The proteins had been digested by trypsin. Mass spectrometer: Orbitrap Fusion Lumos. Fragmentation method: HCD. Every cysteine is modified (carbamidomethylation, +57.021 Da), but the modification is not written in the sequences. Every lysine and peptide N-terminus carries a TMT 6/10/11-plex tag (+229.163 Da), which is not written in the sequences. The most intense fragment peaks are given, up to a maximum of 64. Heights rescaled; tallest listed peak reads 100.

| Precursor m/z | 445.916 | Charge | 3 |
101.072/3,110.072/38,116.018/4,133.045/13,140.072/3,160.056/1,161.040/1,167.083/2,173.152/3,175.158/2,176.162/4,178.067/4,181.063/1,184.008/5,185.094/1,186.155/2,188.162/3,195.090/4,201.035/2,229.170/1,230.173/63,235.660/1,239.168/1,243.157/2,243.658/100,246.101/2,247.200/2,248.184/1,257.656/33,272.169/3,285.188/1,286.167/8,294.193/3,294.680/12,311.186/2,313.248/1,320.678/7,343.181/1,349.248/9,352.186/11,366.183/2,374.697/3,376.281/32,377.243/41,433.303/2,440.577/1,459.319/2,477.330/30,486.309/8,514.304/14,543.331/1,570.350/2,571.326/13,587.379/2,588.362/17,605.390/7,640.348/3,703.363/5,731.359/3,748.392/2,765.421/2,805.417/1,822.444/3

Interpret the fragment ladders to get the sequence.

Neutral mass 1334.726 Da (precursor m/z 445.916, 3+).

y ions, from the C-terminus, starting at water plus a proton (19.018):
y1 376.281: +357.263 = K(+229.16)
y2 477.330: +101.049 = T
y3 605.390: +128.060 = Q
y4 765.421: +160.031 = C(+57.02)
y5 822.444: +57.023 = G
Between the last y ion and the whole peptide (MH+): 513.29 = a gap that may be F + H, after taking off the terminal +229.16 (this step gives no order)

The b-ion series, read from the N-terminus, with a start of 1.007 (one proton):
b1 377.243: +376.236 = F with the terminal +229.16
b2 514.304: +137.061 = H
b3 571.326: +57.022 = G
b4 731.359: +160.033 = C(+57.02)
What is left from the last b ion to MH+ less water: 586.36 = a gap, not read here

Spectrum assigned to FHGCQTK (calc. 1334.717 Da).

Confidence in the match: firm, 99%
Explained peaks: 101.072 = immonium Q | 110.072 = immonium H | 133.045 = immonium C(cam) | 195.090 = int HG | 230.173 = intact tag | 239.168 = y2 2+ | 257.656 = b2 2+ | 286.167 = b3 2+ | 294.193 = y3-H2O 2+ | 349.248 = a1 | 366.183 = b4 2+ | 376.281 = y1 | 377.243 = b1 | 459.319 = y2-H2O | 477.330 = y2 | 486.309 = a2 | 514.304 = b2 | 543.331 = a3 | 571.326 = b3 | 587.379 = y3-H2O | 588.362 = y3-NH3 | 605.390 = y3 | 703.363 = a4 | 731.359 = b4 | 748.392 = y4-NH3 | 765.421 = y4 | 805.417 = y5-NH3 | 822.444 = y5